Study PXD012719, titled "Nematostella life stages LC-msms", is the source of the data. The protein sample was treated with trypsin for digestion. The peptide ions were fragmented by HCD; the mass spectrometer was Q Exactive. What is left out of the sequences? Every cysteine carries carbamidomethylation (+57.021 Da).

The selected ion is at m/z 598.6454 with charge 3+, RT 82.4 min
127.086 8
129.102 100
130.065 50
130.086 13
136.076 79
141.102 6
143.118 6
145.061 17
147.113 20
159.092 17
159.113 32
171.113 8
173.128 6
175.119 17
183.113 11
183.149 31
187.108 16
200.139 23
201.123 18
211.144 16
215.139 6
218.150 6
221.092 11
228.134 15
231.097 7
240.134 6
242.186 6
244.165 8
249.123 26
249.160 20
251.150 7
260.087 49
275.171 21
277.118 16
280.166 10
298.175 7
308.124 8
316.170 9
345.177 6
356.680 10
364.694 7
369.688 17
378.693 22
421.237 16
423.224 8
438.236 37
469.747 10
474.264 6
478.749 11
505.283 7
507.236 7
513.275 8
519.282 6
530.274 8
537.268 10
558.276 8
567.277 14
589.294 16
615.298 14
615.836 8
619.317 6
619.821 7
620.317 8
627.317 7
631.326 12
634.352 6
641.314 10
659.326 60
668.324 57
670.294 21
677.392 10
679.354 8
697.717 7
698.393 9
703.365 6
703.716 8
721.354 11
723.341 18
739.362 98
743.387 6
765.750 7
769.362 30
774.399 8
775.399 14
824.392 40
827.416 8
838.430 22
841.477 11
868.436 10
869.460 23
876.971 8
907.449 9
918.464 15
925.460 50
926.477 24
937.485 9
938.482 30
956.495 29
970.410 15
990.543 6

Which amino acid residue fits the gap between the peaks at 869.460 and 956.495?
Gap: 87.035 | Match: serine (S) | Residue mass: 87.032

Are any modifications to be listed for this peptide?
No reportable modification.

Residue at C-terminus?
Lysine, i.e. K.

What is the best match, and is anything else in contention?
TNRWTPLSVATEYGAK, near certain

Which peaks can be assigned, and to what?
129.10 = y1-H2O+ | 739.36 = y7+ | 136.08 = imm(Y) | 659.33 = b5+ | 668.32 = y6+ | 925.46 = y9+ | 438.24 = y4+ | 159.11 = internal SV-CO | 183.15 = internal PL-CO | 938.48 = b8-H2O+ | 956.50 = b8+ | 869.46 = b7+ | 200.14 = y2-H2O+ | 838.43 = y8+ | 378.69 = b6++ | 275.17 = y3+ | 147.11 = y1+ | 201.12 = y2-NH3+ | 369.69 = b6-H2O++ | 159.09 = imm(W) | 187.11 = internal SV | 211.14 = internal PL | 567.28 = y5+ | 130.09 = y1-NH3+ | 631.33 = a5+ | 221.09 = internal YG | 721.35 = y7-H2O+ | 478.75 = b8++ | 469.75 = b8-H2O++ | 280.17 = internal PLS-H2O | 641.31 = b5-H2O+ | 907.45 = y9-H2O+ | 558.28 = b4+ | 171.11 = internal VA | 298.18 = internal PLS | 231.10 = internal TE | 519.28 = b9-H2O++ | 218.15 = y2+ | 143.12 = internal VA-CO

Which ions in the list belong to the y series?
y1, y2, y3, y4, y5, y6, y7, y8 and y9.

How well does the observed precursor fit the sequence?
Computed m/z 598.6442, giving +2.0 ppm error.